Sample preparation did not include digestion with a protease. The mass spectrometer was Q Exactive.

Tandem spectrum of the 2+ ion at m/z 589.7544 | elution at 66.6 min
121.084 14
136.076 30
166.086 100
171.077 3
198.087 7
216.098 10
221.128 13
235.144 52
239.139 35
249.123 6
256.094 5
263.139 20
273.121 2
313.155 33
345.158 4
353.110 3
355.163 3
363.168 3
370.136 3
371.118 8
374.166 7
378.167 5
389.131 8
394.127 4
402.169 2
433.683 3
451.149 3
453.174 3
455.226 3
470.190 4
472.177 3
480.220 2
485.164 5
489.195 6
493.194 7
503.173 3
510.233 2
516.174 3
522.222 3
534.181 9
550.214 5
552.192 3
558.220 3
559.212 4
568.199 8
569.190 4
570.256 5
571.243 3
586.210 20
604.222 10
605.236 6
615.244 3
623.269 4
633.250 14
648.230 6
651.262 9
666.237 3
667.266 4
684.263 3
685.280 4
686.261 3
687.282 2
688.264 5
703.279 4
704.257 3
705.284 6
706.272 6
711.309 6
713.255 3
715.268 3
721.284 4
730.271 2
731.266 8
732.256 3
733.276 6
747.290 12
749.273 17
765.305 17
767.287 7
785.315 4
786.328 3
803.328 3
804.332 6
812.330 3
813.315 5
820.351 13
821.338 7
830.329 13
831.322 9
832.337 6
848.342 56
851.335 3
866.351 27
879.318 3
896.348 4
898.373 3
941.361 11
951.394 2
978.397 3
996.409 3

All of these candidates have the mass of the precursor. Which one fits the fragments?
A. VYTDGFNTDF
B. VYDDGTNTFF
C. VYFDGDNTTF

Candidate B.

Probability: 99%
Interpreted peaks: 166.086: y1; 313.155: y2; 263.139: b2; 378.167: b3; 493.194: b4; 550.214: b5; 651.262: b6; 765.305: b7; 866.351: b8; 510.233: y4-18; 633.250: b6-18; 747.290: b7-18; 848.342: b8-18; 235.144: a2; 522.222: a5; 623.269: a6; 198.087: TN-18 internal; 216.098: TN internal; 221.128: TF-28 internal; 249.123: TF internal; 273.121: GTN internal; 345.158: NTF-18 internal; 363.168: NTF internal; 374.166: GTNT internal; 389.131: DDGT internal; 394.127: YDD internal; 451.149: YDDG internal; 136.076: Y immonium